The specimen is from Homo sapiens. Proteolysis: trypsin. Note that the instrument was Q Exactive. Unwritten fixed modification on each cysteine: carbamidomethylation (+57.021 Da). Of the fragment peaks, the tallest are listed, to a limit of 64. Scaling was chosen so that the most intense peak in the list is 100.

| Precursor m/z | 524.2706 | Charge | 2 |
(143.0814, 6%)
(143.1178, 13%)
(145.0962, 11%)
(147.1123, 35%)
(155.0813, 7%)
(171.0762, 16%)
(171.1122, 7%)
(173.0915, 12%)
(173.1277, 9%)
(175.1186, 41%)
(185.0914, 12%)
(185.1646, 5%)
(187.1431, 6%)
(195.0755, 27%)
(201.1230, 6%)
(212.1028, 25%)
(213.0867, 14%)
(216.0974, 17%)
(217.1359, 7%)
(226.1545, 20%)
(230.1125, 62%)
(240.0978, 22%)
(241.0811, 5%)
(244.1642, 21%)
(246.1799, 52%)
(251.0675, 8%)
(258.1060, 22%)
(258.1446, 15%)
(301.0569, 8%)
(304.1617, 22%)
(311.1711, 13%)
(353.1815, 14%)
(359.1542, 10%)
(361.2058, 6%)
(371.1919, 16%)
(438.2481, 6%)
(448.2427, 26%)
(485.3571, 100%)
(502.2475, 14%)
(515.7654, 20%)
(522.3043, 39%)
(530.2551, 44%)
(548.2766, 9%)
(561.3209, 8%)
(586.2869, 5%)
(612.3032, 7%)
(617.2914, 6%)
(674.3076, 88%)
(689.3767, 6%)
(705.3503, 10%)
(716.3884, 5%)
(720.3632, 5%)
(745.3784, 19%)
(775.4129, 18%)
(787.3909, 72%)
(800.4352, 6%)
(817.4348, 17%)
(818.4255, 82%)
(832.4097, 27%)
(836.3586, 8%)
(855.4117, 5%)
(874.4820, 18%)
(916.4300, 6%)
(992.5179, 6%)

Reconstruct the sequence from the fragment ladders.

At charge 2+, a precursor m/z of 524.2706 gives a neutral mass of 1046.527 Da.

y ladder as read from the C-terminus, with water plus a proton (19.018) as the base:
y1 147.1123: +128.0945 = K
y2 246.1799: +99.0676 = V
y3 361.2058: +115.0259 = a mass that would fit D
y4 448.2427: +87.0369 = S
y5 561.3209: +113.0782 = L/I
y6 689.3767: +128.0558 = Q
y7 818.4255: +129.0488 = E
Going from the last y ion to the whole peptide (MH+): 229.11 = tentatively Q + T, order unknown

b series | from N-terminus | start H+ (1.007):
b2 230.1125: +229.1052 = tentatively Q + T, order unknown
b3 359.1542: +129.0417 = E

Result: {229.1052}EQLS{115.0259}VK, incomplete where a mass is shown. L is written for L/I.

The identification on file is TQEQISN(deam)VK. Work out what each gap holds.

The gap of 229.1052 is TQ, calculated 229.106.
The gap of 115.0259 is N(deam), calculated 115.027.
The whole peptide comes to 1046.524 Da, against 1046.527 measured.

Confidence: 0.99
Matched peaks: 147.1123 y1 | 246.1799 y2 | 361.2058 y3 | 448.2427 y4 | 561.3209 y5 | 689.3767 y6 | 818.4255 y7 | 230.1125 b2 | 359.1542 b3 | 212.1028 b2-H2O | 213.0867 b2-NH3 | 353.1815 int EQI-H2O | 371.1919 int EQI